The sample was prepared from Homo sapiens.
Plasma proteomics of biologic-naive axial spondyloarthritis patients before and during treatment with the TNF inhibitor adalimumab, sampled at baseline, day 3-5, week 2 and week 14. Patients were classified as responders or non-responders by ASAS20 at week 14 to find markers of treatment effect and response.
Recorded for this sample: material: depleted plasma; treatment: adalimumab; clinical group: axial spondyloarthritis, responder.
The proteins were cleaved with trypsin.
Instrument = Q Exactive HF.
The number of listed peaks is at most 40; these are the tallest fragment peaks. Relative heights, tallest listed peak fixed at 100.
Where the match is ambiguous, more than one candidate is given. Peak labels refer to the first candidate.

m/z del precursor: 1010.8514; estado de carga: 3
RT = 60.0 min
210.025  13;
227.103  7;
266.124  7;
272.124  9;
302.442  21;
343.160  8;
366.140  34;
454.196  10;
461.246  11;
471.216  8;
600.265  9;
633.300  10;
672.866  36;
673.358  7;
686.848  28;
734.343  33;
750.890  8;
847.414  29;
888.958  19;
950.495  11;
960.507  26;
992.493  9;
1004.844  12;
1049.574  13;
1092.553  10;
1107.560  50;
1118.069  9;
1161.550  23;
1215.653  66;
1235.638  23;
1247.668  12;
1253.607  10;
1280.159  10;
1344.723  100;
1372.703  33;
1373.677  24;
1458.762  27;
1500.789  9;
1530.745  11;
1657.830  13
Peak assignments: y_4 461.246 | y_6 +GD 633.300 | y_7 +T 734.343 | y_8 +L 847.414 | y_9 +L 960.507 | y_10 +F 1107.560 | y_11 +Q 1235.638 | y_12 +H 1372.703 | y_12++ 686.848 | y_13 +K 1500.789 | y_13++ 750.890 | y_22++ 1215.653 | y_23++ +E 1280.159 | b_3 +N[Deamidated]GV 272.124 | b_4 +A 343.160 | b_5 +Q 471.216 | b_6 +E 600.265 | b_11 1161.550 | b_16 1657.830 | b_5-NH3 454.196 | b_17-H2O++ 888.958 | prec-NH3+++ 1004.844 | EP internal 227.103 | HQ internal 266.124
Shortlist:
#1 N[Deamidated]GVAQEPVHLDSPAIKHQFLLTGDTQGR at M+1 | fairly confident
Mods: deamidation on N1; Calculated mass: 3028.5366 Da; Matched intensity: 57%; Cleavages seen: 14 of 27; Source protein: Alpha-1B-glycoprotein (A1BG, P04217); Location: 63-90; Organism: Homo sapiens; Observed mass: 3029.532 Da (M+1 peak); Order not fixed by the main ion series: N1-V3, P7-D11, S12-I15, G23-D24, T25-R28